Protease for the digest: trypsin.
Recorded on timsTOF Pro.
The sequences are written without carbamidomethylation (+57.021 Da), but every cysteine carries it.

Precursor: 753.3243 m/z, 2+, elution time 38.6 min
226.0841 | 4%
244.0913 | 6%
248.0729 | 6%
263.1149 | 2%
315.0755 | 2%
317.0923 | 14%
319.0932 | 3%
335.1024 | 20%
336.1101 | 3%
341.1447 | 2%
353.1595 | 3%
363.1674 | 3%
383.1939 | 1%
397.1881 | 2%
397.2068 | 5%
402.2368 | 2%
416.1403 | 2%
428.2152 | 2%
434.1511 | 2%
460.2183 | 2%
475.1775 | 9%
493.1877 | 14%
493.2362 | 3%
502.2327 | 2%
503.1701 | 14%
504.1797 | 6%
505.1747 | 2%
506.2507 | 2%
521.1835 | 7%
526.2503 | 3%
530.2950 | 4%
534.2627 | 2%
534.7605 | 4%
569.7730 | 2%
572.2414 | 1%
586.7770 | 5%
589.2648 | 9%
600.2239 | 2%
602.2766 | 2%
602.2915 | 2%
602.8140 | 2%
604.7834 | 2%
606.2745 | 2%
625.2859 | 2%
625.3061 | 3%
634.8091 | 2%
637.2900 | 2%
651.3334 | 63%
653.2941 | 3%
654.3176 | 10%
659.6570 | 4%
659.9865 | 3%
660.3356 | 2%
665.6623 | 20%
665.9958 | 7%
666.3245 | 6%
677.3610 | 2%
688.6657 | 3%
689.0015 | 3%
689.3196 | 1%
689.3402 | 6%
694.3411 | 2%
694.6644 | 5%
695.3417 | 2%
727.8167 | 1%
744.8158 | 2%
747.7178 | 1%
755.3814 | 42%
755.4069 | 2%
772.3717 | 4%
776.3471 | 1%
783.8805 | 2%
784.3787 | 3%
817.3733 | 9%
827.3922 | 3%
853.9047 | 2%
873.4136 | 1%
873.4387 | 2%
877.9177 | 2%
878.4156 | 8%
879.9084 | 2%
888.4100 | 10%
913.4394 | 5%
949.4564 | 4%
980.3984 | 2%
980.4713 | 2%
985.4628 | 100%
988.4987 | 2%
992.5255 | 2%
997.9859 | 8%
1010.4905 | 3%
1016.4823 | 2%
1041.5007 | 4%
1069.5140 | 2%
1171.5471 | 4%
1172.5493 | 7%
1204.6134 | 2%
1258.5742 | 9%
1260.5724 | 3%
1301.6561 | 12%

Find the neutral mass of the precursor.
Take the m/z, subtract 1.00728, multiply what remains by 2, and you get 1504.634 Da.

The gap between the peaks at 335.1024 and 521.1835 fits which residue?
The spacing of 186.0811 matches tryptophan (W), whose residue mass is 186.0793.

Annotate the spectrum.
397.2068 y3 +YSK
526.2503 y4 +E
654.3176 y5 +Q
817.3733 y6 +Y
888.4100 y7 +A
985.4628 y8 +P
493.2362 y8²⁺
1171.5471 y9 +W
1258.5742 y10 +S
248.0729 b2 +SC
335.1024 b3 +S
521.1835 b4 +W
980.3984 b8
637.2900 y5-NH3
317.0923 b3-H2O
503.1701 b4-H2O
600.2239 b5-H2O
493.1877 a4
744.8158 p-NH3²⁺
363.1674 AYQ internal
416.1403 CSW-H2O internal
434.1511 CSW internal
460.2183 PAYQ internal
589.2648 PAYQE internal

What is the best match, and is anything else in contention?
SCSWPAYQEYSK - almost certain, 99%